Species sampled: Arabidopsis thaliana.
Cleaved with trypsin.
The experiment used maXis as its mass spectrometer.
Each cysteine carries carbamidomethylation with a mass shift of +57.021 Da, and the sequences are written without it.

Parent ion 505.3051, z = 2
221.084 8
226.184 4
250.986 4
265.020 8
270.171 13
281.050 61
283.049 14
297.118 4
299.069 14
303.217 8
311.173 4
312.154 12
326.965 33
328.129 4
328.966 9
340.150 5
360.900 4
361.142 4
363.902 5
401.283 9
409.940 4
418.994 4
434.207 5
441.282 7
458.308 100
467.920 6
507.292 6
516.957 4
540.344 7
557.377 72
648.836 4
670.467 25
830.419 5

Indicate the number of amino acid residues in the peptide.
9 residues long.

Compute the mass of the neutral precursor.
1008.596 Da, calculated as (m/z − 1.00728) × 2.

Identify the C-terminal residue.
The residue is arginine (R).

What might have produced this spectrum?
(-17.03)-QDILVGLLR, almost certain, 99%

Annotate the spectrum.
y3+: 401.283
y4+: 458.308
y5+: 557.377
y6+: 670.467
b3+: 340.150
y4-NH3+: 441.282
a3+: 312.154

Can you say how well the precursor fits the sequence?
Error in ppm: -1.1 (calculated m/z 505.3057).

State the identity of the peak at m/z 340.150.
m/z 340.150 is assigned as b3+, that is, the first 3 residues (QDI), charge 1+.

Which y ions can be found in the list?
y3, y4, y5 and y6.

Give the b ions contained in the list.
b3.